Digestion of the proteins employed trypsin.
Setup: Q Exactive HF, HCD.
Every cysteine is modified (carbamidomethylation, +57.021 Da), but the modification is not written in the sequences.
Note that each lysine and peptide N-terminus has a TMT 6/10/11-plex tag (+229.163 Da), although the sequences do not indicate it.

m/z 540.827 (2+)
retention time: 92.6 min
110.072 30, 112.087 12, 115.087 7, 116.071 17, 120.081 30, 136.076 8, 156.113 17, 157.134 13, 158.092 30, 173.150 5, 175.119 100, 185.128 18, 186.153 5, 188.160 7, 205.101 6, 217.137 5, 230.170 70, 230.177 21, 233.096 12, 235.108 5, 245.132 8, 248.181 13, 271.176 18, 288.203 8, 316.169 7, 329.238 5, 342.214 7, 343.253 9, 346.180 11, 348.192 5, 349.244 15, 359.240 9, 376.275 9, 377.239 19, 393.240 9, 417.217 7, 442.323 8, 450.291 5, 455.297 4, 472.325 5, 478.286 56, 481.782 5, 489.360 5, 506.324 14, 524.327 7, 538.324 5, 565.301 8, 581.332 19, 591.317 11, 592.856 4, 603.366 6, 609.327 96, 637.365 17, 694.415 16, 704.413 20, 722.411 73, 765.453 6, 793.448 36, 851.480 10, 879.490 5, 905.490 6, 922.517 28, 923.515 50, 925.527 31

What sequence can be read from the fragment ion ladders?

The precursor m/z of 540.827 at charge 2+ translates to a neutral mass of 1079.639 Da.

From the C-terminus, the y series, with water plus one proton (19.018) as its origin:
y1 175.119: +156.101 = R
y2 288.203: +113.084 = L/I
y3 359.240: +71.037 = A
y4 472.325: +113.085 = L/I
y5 603.366: +131.041 = M
y6 704.413: +101.047 = T
Between the last y ion and the whole peptide (MH+): 376.23 = F with the terminal +229.16

Starting from a proton (1.007), the b series reads from the N-terminus:
b1 377.239: +376.232 = F with the terminal +229.16
b2 478.286: +101.047 = T
b3 609.327: +131.041 = M
b4 722.411: +113.084 = L/I
b5 793.448: +71.037 = A
Remaining mass between the last b ion and MH+ - H2O: 269.19 = a gap consistent with L/I + R

Match = FTMLALR, mass (calc.) = 1079.636 Da. Note that the steps do not separate L from I.

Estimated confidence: 0.99
Assignments:
112.087  imm. R-NH3
120.081  imm. F
157.134  int(LA-CO)
158.092  y1-NH3
175.119  y1
185.128  int(LA)
205.101  int(TM-CO)
217.137  int(ML-CO)
230.170  cleaved tag
233.096  int(TM)
245.132  int(ML)
271.176  y2-NH3
288.203  y2
316.169  int(MLA)
342.214  y3-NH3
346.180  int(TML)
349.244  a1
359.240  y3
377.239  b1
417.217  int(TMLA)
450.291  a2
455.297  y4-NH3
472.325  y4
478.286  b2
581.332  a3
591.317  b3-H2O
603.366  y5
609.327  b3
694.415  a4
704.413  y6
722.411  b4
765.453  a5
793.448  b5